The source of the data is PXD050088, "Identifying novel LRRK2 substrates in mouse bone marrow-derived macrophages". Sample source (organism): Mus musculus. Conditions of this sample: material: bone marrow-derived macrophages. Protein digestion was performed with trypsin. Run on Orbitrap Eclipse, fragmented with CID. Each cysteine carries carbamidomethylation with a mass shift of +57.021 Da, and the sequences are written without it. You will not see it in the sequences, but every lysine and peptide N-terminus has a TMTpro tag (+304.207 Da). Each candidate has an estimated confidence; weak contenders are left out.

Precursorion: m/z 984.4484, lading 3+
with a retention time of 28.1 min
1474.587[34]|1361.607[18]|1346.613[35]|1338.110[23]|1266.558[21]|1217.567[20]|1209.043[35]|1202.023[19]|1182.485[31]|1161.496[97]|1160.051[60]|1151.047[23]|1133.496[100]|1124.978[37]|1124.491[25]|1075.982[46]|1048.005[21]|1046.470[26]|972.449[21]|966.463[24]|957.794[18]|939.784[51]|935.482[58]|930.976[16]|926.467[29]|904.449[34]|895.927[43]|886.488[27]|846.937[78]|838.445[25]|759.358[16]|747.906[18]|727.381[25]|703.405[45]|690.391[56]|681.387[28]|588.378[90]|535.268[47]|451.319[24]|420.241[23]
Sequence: DDSHSAEDS(ph)EDEKDDHK (firm)
Modifications: phosphorylation on S9; Chemical formula: C99[13C]21H187N26[15N]6O51P; Theoretical neutral mass: 2950.3287 Da; Matched intensity: 71%; Backbone bonds with an ion: 10 of 16; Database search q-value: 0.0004; Observed mass: 2950.323 Da; Order not shown by the fragments: S3-H4, S5-E7, S9-E10, E12-D14
Annotated peaks: 1133.496 [b15-H3PO4++] | 1161.496 [b8] | 588.378 [y2] | 846.937 [y9-H3PO4++] | 1160.051 [y15-H3PO4++] | 690.391 [y6++] | 535.268 [b2] | 1075.982 [b14-H3PO4++] | 703.405 [y3] | 895.927 [y9++] | 1124.978 [b14++] | 1209.043 [y15++] | 904.449 [y10-H3PO4++] | 1474.587 [b11-H3PO4] | 1182.485 [b15++] | 681.387 [y6-H2O++] | 1046.470 [b7] | 451.319 [y1] | 420.241 [b1] | 1048.005 [y13-H3PO4++] | 1266.558 [y16++] | 1217.567 [y16-H3PO4++] | 1202.023 [b16-H3PO4++] | 747.906 [y7++] | 759.358 [b4]